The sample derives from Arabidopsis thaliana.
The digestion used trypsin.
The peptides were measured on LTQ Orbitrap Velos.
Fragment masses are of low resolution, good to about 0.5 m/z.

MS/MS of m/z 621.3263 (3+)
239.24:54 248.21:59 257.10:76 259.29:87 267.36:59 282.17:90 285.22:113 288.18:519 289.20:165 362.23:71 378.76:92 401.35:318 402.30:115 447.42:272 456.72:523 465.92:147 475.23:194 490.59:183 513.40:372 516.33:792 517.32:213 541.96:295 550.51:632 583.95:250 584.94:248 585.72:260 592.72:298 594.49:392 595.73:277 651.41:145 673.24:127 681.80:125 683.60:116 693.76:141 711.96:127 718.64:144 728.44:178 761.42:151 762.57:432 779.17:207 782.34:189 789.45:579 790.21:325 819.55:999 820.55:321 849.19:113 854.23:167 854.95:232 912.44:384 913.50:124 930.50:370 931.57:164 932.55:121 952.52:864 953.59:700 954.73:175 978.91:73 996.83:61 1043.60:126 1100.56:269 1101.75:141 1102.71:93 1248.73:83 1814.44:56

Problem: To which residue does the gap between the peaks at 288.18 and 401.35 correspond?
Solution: The gap equals 113.17 and corresponds to leucine or isoleucine (L/I), which has a residue mass of 113.08.

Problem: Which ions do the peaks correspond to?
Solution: a2 257.10, b2-H2O 267.36, b2 285.22, y2 288.18, y3 401.35, y3 isotope 402.30, b8-H2O++ 456.72, b8++ 465.92, b9-H2O++ 513.40, y4 516.33, b10-H2O++ 541.96, b10++ 550.51, y6 762.57, b14-H2O++ 779.17, y14++ 789.45, y7 819.55, y7 isotope 820.55, y15++ 854.23, b8-H2O 912.44, b8-H2O isotope 913.50, b8 930.50, b8 isotope 931.57, b9 1043.60, b10 1100.56, b10 isotope 1101.75

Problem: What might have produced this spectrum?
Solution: [+42.0106]-LEGDRESTLGFVDLLR
ID confidence: fairly high, 85%

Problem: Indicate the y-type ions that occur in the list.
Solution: y2, y3, y4, y6, y7, y14 and y15.

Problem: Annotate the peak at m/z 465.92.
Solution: The signal at m/z 465.92 corresponds to b8++, namely the first 8 residues (LEGDREST), charge 2+.

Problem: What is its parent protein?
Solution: Ribulose bisphosphate carboxylase large chain (rbcL, O03042), residues 335 to 350.